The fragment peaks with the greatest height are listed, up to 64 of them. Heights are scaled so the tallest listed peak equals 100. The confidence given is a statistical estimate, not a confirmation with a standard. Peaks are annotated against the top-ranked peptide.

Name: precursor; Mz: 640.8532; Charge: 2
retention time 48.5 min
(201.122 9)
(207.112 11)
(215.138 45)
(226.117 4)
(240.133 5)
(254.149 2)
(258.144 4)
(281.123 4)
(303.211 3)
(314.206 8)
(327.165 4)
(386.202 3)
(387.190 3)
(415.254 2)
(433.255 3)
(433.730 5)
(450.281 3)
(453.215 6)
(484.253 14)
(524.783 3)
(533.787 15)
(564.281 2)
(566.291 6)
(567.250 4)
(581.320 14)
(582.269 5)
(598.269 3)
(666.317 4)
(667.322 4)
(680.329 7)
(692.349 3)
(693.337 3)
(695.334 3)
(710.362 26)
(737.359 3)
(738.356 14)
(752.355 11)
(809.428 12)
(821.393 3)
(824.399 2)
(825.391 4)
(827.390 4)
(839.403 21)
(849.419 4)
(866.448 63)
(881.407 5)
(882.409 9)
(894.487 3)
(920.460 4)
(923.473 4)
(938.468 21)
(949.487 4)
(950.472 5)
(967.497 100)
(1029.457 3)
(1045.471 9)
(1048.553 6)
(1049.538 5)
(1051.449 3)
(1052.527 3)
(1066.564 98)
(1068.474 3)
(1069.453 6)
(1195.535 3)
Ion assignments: 215.138 is y2+ +VP; 314.206 is y3+ +V; 415.254 is y4+ +T; 809.428 is b8+; 866.448 is b9+ +G; 433.730 is b9++; 967.497 is b10+ +T; 484.253 is b10++; 1066.564 is b11+ +V; 533.787 is b11++; 849.419 is b9-NH3+; 949.487 is b10-H2O+; 950.472 is b10-NH3+; 1048.553 is b11-H2O+; 1049.538 is b11-NH3+; 524.783 is b11-H2O++; 201.122 is internal-TV; 240.133 is internal-GTV-H2O; 258.144 is internal-GTV
Call: GLMPNPKAGTVVP
Chance of being right: 0.60
Observed mass: 1279.692 Da

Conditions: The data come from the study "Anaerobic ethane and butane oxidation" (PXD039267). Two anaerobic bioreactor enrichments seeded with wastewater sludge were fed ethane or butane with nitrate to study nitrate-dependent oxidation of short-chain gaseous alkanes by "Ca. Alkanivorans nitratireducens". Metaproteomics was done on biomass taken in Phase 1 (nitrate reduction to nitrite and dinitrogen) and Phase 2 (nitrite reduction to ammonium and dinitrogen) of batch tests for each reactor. Experimental condition: organism: enrichment culture dominated by Candidatus Alkanivorans nitratireducens; material: enrichment culture cells; treatment: butane and nitrate; time: Phase 1 (nitrate reduction); setting: anaerobic bioreactor. Digestion: trypsin. The instrument in this experiment was Q Exactive; ions were fragmented by HCD.